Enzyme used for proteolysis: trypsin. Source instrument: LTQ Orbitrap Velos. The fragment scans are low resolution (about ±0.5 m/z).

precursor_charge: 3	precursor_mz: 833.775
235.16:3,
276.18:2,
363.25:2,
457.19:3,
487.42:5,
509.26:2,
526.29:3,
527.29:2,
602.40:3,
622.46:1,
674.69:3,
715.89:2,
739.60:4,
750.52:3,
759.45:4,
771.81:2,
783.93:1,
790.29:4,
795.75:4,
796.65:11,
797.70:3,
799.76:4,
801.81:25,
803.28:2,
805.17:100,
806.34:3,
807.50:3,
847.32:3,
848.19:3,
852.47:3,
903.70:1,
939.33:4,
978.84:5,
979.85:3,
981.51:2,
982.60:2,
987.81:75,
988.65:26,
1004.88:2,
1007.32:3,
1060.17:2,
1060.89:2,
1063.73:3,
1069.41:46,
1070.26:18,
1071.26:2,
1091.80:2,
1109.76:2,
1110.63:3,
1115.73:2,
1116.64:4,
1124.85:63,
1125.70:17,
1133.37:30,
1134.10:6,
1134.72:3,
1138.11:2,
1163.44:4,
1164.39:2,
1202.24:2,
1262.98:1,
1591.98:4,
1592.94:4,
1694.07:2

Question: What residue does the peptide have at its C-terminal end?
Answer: R, arginine.

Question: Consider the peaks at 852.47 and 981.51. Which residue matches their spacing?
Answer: The spacing of 129.04 matches glutamate (E), whose residue mass is 129.04.

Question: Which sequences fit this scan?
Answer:
1) PHQYPALTPEQKQELHDIAKR | firm, 99%

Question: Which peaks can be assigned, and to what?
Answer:
ion	m/z
y4	487.42
y5	602.40
y7	852.47
y8	981.51
y9	1109.76
y13	1591.98
y13++	796.65
y14++	847.32
y16++	939.33
y17++	987.81
y18++	1069.41
y19++	1133.37
y20+++	801.81
b2	235.16
b3	363.25
b4	526.29
b10	1134.72
b17++	1007.32
b18++	1063.73
b20++	1163.44
y18-H2O++	1060.17
b10-H2O	1116.64
y13 iso1	1592.94

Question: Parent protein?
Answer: Fructose-bisphosphate aldolase (ALDOA, A0A8V0X7U8), residues 2 to 22.